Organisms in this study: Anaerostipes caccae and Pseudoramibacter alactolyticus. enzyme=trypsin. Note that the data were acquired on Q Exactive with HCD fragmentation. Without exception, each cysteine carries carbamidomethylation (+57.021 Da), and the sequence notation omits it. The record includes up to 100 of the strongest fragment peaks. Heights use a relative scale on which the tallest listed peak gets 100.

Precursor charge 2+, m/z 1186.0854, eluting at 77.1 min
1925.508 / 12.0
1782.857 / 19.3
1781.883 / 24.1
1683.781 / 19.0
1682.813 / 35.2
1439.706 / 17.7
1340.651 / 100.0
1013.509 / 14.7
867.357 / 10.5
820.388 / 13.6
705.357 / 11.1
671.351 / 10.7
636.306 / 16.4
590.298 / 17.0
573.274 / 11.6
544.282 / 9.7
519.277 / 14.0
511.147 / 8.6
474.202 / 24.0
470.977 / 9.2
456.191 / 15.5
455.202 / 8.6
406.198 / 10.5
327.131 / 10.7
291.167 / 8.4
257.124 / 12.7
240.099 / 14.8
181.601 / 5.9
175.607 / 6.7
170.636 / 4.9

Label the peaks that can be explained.
291.167 -> y3; 406.198 -> y4; 519.277 -> y5; 705.357 -> y6; 820.388 -> y7; 1340.651 -> y11; 1439.706 -> y12; 1682.813 -> y14; 1781.883 -> y15; 257.124 -> b2; 590.298 -> b5; 240.099 -> b2-NH3; 327.131 -> b3-NH3; 474.202 -> b4-NH3; 573.274 -> b5-NH3; 671.351 -> b6-H2O; 1013.509 -> b9-H2O; 636.306 -> int PYFID

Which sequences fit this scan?
1. QQSFVVNEVPYFIDWIDGSK [high]

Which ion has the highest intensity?
The ion y11 gives the peak at m/z 1340.651; it corresponds to the last 11 residues (PYFIDWIDGSK), charge 1+.